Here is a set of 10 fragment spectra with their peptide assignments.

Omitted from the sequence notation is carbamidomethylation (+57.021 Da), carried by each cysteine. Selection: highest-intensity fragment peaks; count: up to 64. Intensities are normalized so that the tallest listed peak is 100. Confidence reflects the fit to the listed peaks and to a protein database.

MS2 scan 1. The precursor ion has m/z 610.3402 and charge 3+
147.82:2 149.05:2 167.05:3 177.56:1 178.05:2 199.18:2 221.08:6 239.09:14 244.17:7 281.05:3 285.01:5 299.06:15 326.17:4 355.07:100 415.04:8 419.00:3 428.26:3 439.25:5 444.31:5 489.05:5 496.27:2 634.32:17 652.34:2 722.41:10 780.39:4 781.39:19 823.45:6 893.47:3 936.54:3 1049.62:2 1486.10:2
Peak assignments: b6-18 634.32, b6 652.34, y6 722.41, b7 780.39, y7 823.45, b8 893.47, y8 936.54, y9 1049.62
Rank 1: QPESPLQLLTPTYITK (confidence 90%)
Elemental formula: C84H137N19O26 | Theoretical neutral mass: 1827.9982 Da | Error: +0.3 ppm | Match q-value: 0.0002 | Protein match: Sentrin-specific protease 8 (Senp8, Q9D2Z4) | Position in protein: 182-197 | Species: Mus musculus | Observed mass: 1827.999 Da | Order not fixed by the main ion series: Q1-L6, P11-K16

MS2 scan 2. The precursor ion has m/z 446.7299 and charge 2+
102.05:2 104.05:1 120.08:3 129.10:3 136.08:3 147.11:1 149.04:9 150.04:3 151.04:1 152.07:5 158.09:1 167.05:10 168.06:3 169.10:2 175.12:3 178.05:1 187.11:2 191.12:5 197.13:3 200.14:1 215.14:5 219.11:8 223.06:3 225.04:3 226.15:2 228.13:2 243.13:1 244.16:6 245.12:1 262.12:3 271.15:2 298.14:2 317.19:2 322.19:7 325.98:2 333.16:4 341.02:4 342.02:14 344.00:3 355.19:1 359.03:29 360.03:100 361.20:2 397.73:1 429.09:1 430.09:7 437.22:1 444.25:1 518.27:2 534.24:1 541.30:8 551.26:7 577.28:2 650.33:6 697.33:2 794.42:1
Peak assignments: a1 102.05, Imm-F 120.08, y1-17 158.09, y1 175.12, a2 215.14, b2 243.13, y2 322.19, y3 437.22, y4 551.26, y5 650.33
Rank 1: EIVNDFR (confidence 90%)
Elemental formula: C39H61N11O13 | Theoretical neutral mass: 891.4450 Da | Error: +0.2 ppm | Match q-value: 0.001 | Protein match: Interferon-induced helicase C domain-containing protein 1 (Ifih1, Q8R5F7) | Position in protein: 844-850 | Species: Mus musculus | Observed mass: 891.445 Da | Order not fixed by the main ion series: E1-I2

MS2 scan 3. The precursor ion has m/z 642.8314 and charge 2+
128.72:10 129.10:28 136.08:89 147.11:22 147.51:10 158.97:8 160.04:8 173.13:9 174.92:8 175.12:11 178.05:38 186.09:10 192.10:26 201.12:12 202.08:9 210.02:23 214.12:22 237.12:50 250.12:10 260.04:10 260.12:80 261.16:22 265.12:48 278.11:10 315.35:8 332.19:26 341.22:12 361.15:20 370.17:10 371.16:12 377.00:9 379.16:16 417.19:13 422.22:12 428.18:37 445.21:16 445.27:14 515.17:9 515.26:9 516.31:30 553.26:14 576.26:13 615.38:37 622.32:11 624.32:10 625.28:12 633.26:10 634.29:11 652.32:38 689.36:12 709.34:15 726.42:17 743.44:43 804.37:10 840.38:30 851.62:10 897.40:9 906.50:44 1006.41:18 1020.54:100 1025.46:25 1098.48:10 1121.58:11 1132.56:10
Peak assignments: y1-18 129.10, Imm-Y 136.08, y1 147.11, int. AN 186.09, a2 237.12, int. NY-28 250.12, y2 261.16, b2 265.12, int. NY 278.11, y3 332.19, b3-18 361.15, b3 379.16, y4 445.27, y5 516.31, y6 615.38, y7-17 726.42, y7 743.44, b7 840.38, y8 906.50, y9 1020.54, y10 1121.58
Rank 1: YTNYQVALANK (confidence 99%)
Elemental formula: C58H89N15O18 | Theoretical neutral mass: 1283.6510 Da | Error: -2.1 ppm | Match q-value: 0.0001 | Protein match: Autophagy-related protein 9B (Atg9b, Q6EBV9) | Position in protein: 363-373 | Species: Mus musculus | Observed mass: 1283.648 Da | Order not fixed by the main ion series: none

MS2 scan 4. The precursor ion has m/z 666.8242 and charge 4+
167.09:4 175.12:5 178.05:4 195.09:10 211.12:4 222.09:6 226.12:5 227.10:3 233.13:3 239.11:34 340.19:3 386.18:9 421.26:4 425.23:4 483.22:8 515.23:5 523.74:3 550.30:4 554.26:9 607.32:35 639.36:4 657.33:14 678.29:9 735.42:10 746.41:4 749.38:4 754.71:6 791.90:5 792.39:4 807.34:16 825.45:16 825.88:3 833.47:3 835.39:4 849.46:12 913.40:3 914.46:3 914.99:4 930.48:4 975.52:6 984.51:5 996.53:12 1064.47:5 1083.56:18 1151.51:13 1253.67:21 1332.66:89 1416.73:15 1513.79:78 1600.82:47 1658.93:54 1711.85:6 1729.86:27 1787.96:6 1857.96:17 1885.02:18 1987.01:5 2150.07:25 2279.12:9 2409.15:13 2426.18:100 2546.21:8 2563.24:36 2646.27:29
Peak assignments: y1 175.12, a2 211.12, b2 239.11, b3 386.18, y3 421.26, y7^2+ 425.23, b4 515.23, b8-18^2+ 523.74, y4 550.30, y5 607.32, b5 678.29, y6 735.42, b6 807.34, b14-18^2+ 825.88, y7 849.46, y8 996.53, b8 1064.47, y9 1083.56, b9 1151.51, y11 1253.67, y12 1416.73, y13 1513.79, y14 1600.82, y15-18 1711.85, y15 1729.86, y16 1857.96, y17 1987.01, y18 2150.07, y19 2279.12, y20-17 2409.15, y20 2426.18, y21-17 2546.21, y21 2563.24
Rank 1: THFEYEKESPYGLSFNKGEVFR (confidence 99%)
Elemental formula: C123H174N30O37 | Theoretical neutral mass: 2663.2656 Da | Error: +0.8 ppm | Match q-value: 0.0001 | Protein match: Tight junction protein 1 (Tjp1, P39447) | Position in protein: 523-544 | Species: Mus musculus | Observed mass: 2663.268 Da | Order not fixed by the main ion series: G12-L13, V20-F21

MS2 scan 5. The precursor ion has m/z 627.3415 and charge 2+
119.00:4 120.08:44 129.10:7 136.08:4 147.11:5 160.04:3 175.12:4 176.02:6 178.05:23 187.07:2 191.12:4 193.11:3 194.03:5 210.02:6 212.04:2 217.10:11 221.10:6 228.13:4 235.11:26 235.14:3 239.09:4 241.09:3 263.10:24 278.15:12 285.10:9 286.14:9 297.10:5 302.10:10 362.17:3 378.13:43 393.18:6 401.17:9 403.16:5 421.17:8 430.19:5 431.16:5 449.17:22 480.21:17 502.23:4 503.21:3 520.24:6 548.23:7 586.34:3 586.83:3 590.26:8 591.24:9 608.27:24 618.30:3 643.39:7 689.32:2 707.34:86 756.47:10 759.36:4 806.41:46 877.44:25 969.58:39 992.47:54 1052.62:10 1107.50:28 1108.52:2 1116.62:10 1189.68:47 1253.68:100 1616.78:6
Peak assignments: y1 175.12, b2-64 221.10, b2 285.10, y6 643.39, y7 756.47, y10 969.58, y11-64 1052.62, y11 1116.62, precursor 1253.68
Rank 1: HM(+15.99)GGVLAVANIR (confidence 90%)
Elemental formula: C53H92N18O15S | Theoretical neutral mass: 1252.6710 Da | Error: -2.1 ppm | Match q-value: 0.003 | Protein match: Prolyl endopeptidase (Prep, Q9QUR6) | Position in protein: 494-505 | Species: Mus musculus | Observed mass: 1252.668 Da | Order not fixed by the main ion series: G3-V5, A7-I11

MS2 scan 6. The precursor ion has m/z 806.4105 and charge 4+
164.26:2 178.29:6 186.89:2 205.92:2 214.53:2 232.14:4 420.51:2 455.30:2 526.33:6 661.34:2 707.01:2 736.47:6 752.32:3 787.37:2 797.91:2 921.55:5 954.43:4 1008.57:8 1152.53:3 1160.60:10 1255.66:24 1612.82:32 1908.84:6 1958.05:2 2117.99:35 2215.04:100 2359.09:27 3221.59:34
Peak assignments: y2 232.14, b4 455.30, b5 526.33, b7 736.47, y6 752.32, b9 921.55, y16^2+ 954.43, y18 2117.99, y19 2215.04, y21 2359.09
Rank 1: KVQVAPLQGSPPLSHDDRGFEVIEEFDGR (confidence 90%)
Elemental formula: C142H220N40O46 | Theoretical neutral mass: 3221.6105 Da | Error: +0.7 ppm | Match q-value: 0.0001 | Protein match: Tight junction protein 2 (Tjp2, Q9Z0U1) | Position in protein: 98-126 | Species: Mus musculus | Observed mass: 3221.613 Da | Order not fixed by the main ion series: K1-V4, P6-L7, P12-L13, S14-I23, E24-D27, G28-R29

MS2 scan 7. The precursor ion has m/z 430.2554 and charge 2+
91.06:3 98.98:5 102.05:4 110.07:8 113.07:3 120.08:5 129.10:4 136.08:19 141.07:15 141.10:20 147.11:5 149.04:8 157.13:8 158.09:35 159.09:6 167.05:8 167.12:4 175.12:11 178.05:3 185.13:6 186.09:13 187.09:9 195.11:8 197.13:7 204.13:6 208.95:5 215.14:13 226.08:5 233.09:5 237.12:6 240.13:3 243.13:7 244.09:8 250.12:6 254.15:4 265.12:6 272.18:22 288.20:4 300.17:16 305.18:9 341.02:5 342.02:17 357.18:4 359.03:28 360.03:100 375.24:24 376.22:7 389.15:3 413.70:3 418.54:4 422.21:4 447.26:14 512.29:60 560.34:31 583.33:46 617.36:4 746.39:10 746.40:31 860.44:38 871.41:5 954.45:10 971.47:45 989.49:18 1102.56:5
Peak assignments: y1-18 129.10, y1 147.11, Imm-W 159.09, y2 204.13, a2 272.18, b2 300.17, y3 305.18, y4 376.22, y5 447.26, y6 560.34
Rank 1: LWIAATGK (confidence 90%)
Elemental formula: C41H66N10O10 | Theoretical neutral mass: 858.4963 Da | Error: -0.1 ppm | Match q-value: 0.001 | Protein match: Activating signal cointegrator 1 (Trip4, Q9QXN3) | Position in protein: 467-474 | Species: Mus musculus | Observed mass: 858.496 Da | Order not fixed by the main ion series: L1-W2

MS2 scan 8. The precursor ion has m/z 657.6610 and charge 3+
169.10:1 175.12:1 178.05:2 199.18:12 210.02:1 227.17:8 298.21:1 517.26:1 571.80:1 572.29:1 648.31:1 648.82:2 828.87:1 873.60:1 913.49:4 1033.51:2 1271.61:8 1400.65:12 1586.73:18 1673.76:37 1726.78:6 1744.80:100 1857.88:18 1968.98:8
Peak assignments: y1 175.12, a2 199.18, b2 227.17, b3 298.21, y15-17^2+ 828.87, y9 913.49, y12 1271.61, y13 1400.65, y14 1586.73, y15 1673.76, y16-18 1726.78, y16 1744.80, y17 1857.88
Rank 1: ILASWEENDRVQSGGGPR (confidence 99%)
Elemental formula: C83H131N27O29 | Theoretical neutral mass: 1969.9606 Da | Error: +0.3 ppm | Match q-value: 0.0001 | Protein match: Serine/threonine-protein phosphatase 6 regulatory subunit 1 (Ppp6r1, Q7TSI3) | Position in protein: 443-460 | Species: Mus musculus | Observed mass: 1969.961 Da | Order not fixed by the main ion series: E7-D9, R10-P17

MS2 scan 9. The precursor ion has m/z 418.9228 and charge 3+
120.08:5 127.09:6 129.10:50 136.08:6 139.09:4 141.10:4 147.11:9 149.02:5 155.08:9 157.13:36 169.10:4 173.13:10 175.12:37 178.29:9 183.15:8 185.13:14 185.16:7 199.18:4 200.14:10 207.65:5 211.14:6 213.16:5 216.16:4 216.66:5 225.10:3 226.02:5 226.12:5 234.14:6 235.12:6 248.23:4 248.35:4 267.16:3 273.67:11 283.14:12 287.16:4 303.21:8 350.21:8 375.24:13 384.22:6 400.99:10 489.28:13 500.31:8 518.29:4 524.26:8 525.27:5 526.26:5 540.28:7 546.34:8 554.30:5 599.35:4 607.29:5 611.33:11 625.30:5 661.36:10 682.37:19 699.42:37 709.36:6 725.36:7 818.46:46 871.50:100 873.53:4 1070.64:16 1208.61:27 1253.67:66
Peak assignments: a2 157.13, y1 175.12, b2 185.13, y3-17^2+ 207.65, y3^2+ 216.16, y4^2+ 273.67, y2 303.21, y8^2+ 500.31, y4 546.34, y5 661.36, y7 871.50, y9 1070.64
Rank 1: ALAKPLDDKKR (confidence 99%)
Elemental formula: C55H99N17O16 | Theoretical neutral mass: 1253.7456 Da | Error: +0.8 ppm | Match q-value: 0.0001 | Protein match: MMS19 nucleotide excision repair protein homolog (Mms19, Q9D071) | Position in protein: 1000-1010 | Species: Mus musculus | Observed mass: 1253.747 Da | Order not fixed by the main ion series: A1-L2, P5-L6

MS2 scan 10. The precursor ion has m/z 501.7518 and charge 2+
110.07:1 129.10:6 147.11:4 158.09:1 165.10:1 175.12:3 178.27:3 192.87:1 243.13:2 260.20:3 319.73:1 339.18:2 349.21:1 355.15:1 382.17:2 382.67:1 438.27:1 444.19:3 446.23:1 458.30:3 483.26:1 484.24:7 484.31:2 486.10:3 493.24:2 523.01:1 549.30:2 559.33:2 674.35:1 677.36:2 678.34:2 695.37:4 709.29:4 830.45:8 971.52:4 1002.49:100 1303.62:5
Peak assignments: y1-17 158.09, y1 175.12, b4 444.19, y4 446.23, precursor-17^2+ 493.24, y5 559.33, y6 674.35, y7 830.45, precursor 1002.49
Rank 1: GDRDLPSSR (confidence 90%)
Elemental formula: C39H67N15O16 | Theoretical neutral mass: 1001.4890 Da | Error: +0.0 ppm | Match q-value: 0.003 | Protein match: RNA-binding protein 15 (Rbm15, Q0VBL3) | Position in protein: 627-635 | Species: Mus musculus | Observed mass: 1001.489 Da | Order not fixed by the main ion series: G1-D2, P6-S8

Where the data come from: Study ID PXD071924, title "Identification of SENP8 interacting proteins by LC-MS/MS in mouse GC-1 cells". Organism: Mus musculus. Digestion of the proteins employed trypsin. The spectra were recorded on Orbitrap Fusion Lumos. Fragments with a clear isotope pattern were recalculated as singly charged ions.